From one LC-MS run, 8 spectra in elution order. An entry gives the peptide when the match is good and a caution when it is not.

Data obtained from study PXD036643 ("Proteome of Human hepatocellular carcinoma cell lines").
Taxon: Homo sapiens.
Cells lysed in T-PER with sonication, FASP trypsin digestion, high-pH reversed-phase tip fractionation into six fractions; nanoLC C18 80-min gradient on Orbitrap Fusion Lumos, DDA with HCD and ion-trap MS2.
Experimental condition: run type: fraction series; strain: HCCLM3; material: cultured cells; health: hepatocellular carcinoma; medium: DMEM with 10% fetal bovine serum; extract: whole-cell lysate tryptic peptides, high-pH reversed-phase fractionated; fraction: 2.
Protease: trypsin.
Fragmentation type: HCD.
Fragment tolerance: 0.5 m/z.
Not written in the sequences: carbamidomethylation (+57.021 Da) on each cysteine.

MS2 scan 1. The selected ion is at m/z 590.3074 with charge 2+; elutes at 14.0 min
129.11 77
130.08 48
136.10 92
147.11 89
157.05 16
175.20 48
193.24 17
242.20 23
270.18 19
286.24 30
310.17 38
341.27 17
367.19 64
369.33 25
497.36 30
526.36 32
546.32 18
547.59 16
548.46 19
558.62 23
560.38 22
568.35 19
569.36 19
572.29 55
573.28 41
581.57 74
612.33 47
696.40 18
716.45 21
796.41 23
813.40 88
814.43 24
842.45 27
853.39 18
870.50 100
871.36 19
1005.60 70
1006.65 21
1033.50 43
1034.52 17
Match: RIVQN(deam)SNGYK, low, 50%; RIVQNSN(deam)GYK, low, 45%
Too few site-determining ions to place the modification firmly.
Labelled peaks for the leading candidate: y_1 = 147.11; y_2 = 310.17; y_3 = 367.19; y_5 = 568.35; b_2 = 270.18; b_3 = 369.33; b_4 = 497.36; b_5 = 612.33; b_7 = 813.40; b_8 = 870.50; b_9 = 1033.50; b_7-NH3 = 796.41; b_8-NH3 = 853.39; a_1 = 129.11; a_2 = 242.20; a_3 = 341.27; a_8 = 842.45; p-H2O(2+) = 581.57; imm. Y = 136.10; b_7 isotope = 814.43; b_8 isotope = 871.36; b_9 isotope = 1034.52

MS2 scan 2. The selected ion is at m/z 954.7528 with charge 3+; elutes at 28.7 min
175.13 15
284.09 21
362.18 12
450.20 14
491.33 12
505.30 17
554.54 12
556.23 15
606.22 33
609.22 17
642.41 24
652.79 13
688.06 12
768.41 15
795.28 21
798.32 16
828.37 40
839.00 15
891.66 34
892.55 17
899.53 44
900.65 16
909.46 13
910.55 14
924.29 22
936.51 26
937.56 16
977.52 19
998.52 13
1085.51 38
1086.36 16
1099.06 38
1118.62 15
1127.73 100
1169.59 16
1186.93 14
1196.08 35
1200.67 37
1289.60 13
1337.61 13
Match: TSPADHGGSVGSESGGSAVDSVAGEHSVSGR with a sodium ion in place of a proton (+21.982 Da) (unlocalised), low, 40%
Labelled peaks: y_1 = 175.13; y_5 = 505.30; y_6 = 642.41; y_8 = 828.37; y_9 = 899.53; y_9(2+) = 450.20; y_10 = 998.52; y_11 = 1085.51; y_12 = 1200.67; y_21(2+) = 977.52; y_24(2+) = 1099.06; y_25(2+) = 1127.73; y_26(2+) = 1196.08; y_29(2+) = 1337.61; b_6 = 609.22; b_8(2+) = 362.18; b_10 = 909.46; y_25-H2O(2+) = 1118.62; y_9 isotope = 900.65; y_11 isotope = 1086.36

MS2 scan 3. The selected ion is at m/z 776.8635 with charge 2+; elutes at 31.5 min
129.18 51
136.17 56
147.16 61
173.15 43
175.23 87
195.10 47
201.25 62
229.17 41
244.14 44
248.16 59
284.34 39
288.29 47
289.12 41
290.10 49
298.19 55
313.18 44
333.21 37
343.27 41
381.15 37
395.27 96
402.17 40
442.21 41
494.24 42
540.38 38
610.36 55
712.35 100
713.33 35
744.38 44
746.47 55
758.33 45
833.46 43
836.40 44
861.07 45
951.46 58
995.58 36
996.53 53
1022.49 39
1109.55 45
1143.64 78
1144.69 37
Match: LSDQSAN(deam)NNNVFTK, moderate, 75%; LSDQSANNNN(deam)VFTK, very low, 15%; LSDQSANN(deam)NNVFTK, very low, 5%
Too few site-determining ions to place the modification firmly.
Labelled peaks for the leading candidate: y_1 = 147.16; y_2 = 248.16; y_3 = 395.27; y_4 = 494.24; y_7 = 836.40; y_8 = 951.46; y_9 = 1022.49; y_10 = 1109.55; b_2 = 201.25; b_3-H2O = 298.19; a_2 = 173.15; a_3 = 288.29

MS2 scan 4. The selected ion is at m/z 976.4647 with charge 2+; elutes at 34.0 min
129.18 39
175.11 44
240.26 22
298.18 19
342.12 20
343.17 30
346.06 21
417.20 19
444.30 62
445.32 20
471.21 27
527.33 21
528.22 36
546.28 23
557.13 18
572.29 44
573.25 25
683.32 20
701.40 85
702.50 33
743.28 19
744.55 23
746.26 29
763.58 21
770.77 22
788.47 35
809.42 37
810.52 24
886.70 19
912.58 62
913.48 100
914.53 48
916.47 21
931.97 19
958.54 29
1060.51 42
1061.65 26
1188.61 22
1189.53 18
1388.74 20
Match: QADFTAEKFPDEKPGDR isolated at M+1, very high, 99%
Labelled peaks: y_1 = 175.11; y_4 = 444.30; y_5 = 572.29; y_6 = 701.40; y_8 = 913.48; y_9 = 1060.51; y_10 = 1188.61; y_12 = 1388.74; y_6-H2O = 683.32; b_3-NH3 = 298.18; b_5-NH3 = 546.28; b_7-NH3 = 746.26; y_4 isotope = 445.32; y_6 isotope = 702.50; y_8 isotope = 914.53; y_9 isotope = 1061.65; y_10 isotope = 1189.53

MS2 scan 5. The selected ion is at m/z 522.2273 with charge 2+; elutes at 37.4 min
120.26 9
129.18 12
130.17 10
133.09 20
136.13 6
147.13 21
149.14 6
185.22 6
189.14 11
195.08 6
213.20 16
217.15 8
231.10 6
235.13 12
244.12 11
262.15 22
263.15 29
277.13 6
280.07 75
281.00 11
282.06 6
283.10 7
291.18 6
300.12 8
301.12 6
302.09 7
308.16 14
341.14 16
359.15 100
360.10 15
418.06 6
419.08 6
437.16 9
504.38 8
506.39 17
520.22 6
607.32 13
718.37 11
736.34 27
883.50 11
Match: CFETFPDK, very high, 99%
Labelled peaks: y_1 = 147.13; y_2 = 262.15; y_3 = 359.15; y_4 = 506.39; y_5 = 607.32; y_6 = 736.34; y_7 = 883.50; b_2 = 308.16; b_3 = 437.16; y_1-H2O = 129.18; y_2-H2O = 244.12; y_3-H2O = 341.14; y_6-H2O = 718.37; b_3-H2O = 419.08; b_4-H2O = 520.22; a_1 = 133.09; a_2 = 280.07; imm. F = 120.26; y_3 isotope = 360.10

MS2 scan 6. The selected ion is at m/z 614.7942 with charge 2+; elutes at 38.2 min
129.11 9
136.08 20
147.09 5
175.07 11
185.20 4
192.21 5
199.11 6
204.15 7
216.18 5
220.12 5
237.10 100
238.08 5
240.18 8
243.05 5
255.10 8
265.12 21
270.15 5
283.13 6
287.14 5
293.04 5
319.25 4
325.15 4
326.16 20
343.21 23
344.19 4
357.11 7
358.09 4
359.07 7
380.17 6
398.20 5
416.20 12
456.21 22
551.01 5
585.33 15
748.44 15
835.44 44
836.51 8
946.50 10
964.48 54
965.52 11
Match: TYESYELPAR, very high, 99%
Labelled peaks: y_1 = 175.07; y_3 = 343.21; y_4 = 456.21; y_5 = 585.33; y_6 = 748.44; y_7 = 835.44; y_8 = 964.48; b_2 = 265.12; y_3-H2O = 325.15; y_3-NH3 = 326.16; y_8-H2O = 946.50; a_2 = 237.10; imm. Y = 136.08; y_7 isotope = 836.51; y_8 isotope = 965.52

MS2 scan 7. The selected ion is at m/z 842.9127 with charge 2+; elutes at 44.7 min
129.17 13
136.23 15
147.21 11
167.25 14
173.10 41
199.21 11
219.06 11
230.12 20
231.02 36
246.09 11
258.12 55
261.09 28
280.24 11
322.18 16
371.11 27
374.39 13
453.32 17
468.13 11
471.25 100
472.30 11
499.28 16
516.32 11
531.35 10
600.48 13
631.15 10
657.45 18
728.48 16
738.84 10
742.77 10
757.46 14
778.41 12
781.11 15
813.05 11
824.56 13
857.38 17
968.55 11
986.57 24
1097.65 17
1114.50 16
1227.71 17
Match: TVPCLQEEAGEPLGGK, very high, 99%
Labelled peaks: y_1 = 147.21; y_3 = 261.09; y_4 = 374.39; y_5 = 471.25; y_6 = 600.48; y_7 = 657.45; y_8 = 728.48; y_9 = 857.38; y_10 = 986.57; y_11 = 1114.50; y_12 = 1227.71; y_1-H2O = 129.17; y_5-H2O = 453.32; y_10-H2O = 968.55; y_11-NH3 = 1097.65; b_3-H2O = 280.24; a_2 = 173.10; y_5 isotope = 472.30

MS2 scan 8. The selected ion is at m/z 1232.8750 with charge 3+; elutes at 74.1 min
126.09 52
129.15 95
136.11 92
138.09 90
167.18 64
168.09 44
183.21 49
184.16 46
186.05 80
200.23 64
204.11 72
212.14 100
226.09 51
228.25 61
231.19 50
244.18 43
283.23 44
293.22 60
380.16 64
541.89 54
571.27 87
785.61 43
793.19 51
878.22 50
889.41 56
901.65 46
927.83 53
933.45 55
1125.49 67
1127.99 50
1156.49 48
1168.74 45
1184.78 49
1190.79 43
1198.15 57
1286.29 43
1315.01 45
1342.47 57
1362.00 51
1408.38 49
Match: not identified